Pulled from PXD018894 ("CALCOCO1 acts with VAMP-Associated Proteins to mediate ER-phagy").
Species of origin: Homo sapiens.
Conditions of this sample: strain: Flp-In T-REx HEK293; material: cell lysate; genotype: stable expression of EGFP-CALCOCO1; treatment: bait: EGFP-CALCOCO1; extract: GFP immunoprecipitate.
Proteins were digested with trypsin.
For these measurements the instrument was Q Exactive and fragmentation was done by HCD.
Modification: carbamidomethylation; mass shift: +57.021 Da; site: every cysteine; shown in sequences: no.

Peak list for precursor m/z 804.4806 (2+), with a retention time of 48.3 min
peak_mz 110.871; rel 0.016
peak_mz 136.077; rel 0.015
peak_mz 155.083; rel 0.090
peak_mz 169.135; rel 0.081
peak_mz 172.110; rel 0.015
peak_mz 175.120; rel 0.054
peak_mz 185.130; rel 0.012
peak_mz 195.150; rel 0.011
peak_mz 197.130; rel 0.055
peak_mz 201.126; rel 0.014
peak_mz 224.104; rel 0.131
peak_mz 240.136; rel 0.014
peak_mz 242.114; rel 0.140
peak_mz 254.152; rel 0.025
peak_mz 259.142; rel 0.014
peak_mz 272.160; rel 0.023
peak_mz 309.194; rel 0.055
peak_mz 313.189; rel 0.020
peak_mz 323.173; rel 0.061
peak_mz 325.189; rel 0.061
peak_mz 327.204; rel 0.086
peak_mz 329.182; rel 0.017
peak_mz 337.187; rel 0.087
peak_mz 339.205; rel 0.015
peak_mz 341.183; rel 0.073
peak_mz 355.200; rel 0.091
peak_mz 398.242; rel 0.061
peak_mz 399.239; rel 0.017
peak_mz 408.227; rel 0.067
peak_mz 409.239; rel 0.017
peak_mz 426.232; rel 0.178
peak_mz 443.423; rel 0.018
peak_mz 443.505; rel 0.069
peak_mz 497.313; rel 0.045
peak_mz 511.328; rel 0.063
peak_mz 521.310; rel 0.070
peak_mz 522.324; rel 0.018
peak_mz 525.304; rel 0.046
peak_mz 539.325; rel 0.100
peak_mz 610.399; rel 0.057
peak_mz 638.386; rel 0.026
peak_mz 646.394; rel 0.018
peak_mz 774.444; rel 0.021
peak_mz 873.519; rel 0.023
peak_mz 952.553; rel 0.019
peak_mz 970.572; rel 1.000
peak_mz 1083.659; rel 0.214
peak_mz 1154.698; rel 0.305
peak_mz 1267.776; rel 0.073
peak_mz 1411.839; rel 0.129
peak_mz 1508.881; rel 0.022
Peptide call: VPGSIALPVQTLVSAR
Match probability: 0.99
Lower-ranked matches: -
Modified residues: none; Monoisotopic mass: 1606.9406 Da; Precursor mass error: +3.7 ppm; Matched intensity: 77%; Cleavages seen: 11 of 15; From protein: Transcription initiation factor TFIID subunit 6 (TAF6, P49848); Residues: 509-524; Observed mass: 1606.947 Da
Annotation: {"y9": 970.57, "y11": 1154.70, "y10": 1083.66, "PGS internal": 242.11, "PGS-H2O internal": 224.10, "y14": 1411.84, "PVQTL internal": 539.33, "PGSI internal": 355.20, "PG internal": 155.08, "a2": 169.14, "b4": 341.18, "y12": 1267.78, "PVQ internal": 325.19, "b4-H2O": 323.17, "a7": 610.40, "b2": 197.13, "y1": 175.12, "b6": 525.30, "a6": 497.31, "b7": 638.39, "b3": 254.15, "SIA internal": 272.16, "y8": 873.52, "y15": 1508.88, "y7": 774.44, "a4": 313.19, "y9-H2O": 952.55, "y6": 646.39, "VQT internal": 329.18, "SI internal": 201.13, "IA internal": 185.13}